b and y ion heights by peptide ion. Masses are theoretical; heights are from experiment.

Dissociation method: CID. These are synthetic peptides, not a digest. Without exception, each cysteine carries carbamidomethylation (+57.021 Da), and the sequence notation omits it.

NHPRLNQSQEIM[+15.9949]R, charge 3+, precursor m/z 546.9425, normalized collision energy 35
(218.123) 11 y3++
(252.109) 170 b2
(253.135) 21 b4++
(430.728) 32 b7++
(435.238) 32 y3
(474.244) 11 b8++
(505.263) 11 b4
(538.273) 21 b9++
(564.281) 43 y4
(602.794) 32 b10++
(645.833) 21 y10++
(692.340) 32 y5
(694.359) 1000 y11++
(732.390) 11 b6
(779.372) 32 y6

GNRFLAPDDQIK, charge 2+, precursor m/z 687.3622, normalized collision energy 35
(260.197) 100 y2
(328.173) 190 b3
(358.185) 10 y6++
(388.255) 250 y3
(393.703) 30 y7++
(436.225) 10 b8++
(450.245) 10 y8++
(475.241) 100 b4
(493.738) 30 b9++
(503.282) 910 y4
(523.779) 30 y9++
(557.767) 180 b10++
(588.325) 370 b5
(601.830) 90 y10++
(614.309) 200 b11++
(618.309) 40 y5
(658.852) 60 y11++
(659.362) 1000 b6
(715.362) 600 y6
(756.415) 30 b7
(786.399) 280 y7
(871.442) 920 b8
(899.483) 80 y8
(986.469) 680 b9
(1046.552) 140 y9
(1114.528) 360 b10
(1227.612) 370 b11
(1316.696) 20 y11

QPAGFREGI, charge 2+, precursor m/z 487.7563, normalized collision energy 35
(189.123) 80 y2
(318.166) 110 y3
(329.177) 10 b6++
(339.682) 30 y6++
(375.201) 410 y7++
(422.209) 60 b8++
(423.727) 10 y8++
(474.267) 1000 y4
(621.336) 110 y5
(678.357) 150 y6
(749.394) 70 y7

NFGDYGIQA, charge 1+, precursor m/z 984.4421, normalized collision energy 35
(434.167) 20 b4
(551.282) 130 y5
(597.230) 130 b5
(654.252) 120 b6
(666.309) 60 y6
(723.331) 140 y7
(767.336) 1000 b7
(870.399) 100 y8
(895.394) 670 b8

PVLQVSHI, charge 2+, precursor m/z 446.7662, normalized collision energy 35
(132.102) 28 y1
(197.128) 380 b2
(228.134) 14 y4++
(269.161) 113 y2
(310.213) 141 b3
(348.706) 28 y6++
(356.193) 127 y3
(381.219) 493 b7++
(438.271) 282 b4
(455.261) 99 y4
(537.340) 70 b5
(583.320) 197 y5
(624.372) 56 b6
(696.404) 1000 y6
(761.430) 113 b7
(795.472) 70 y7

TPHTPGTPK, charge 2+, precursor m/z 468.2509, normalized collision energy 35
(244.166) 20 y2
(369.201) 1000 y7++
(417.727) 10 y8++
(437.214) 30 b4
(499.287) 40 y5
(600.335) 30 y6
(737.394) 20 y7

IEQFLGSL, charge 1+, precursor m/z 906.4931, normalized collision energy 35
(276.155) 20 y3
(371.193) 180 b3
(389.239) 90 y4
(518.261) 430 b4
(536.308) 180 y5
(631.345) 980 b5
(664.366) 260 y6
(688.366) 510 b6
(775.398) 1000 b7
(793.409) 40 y7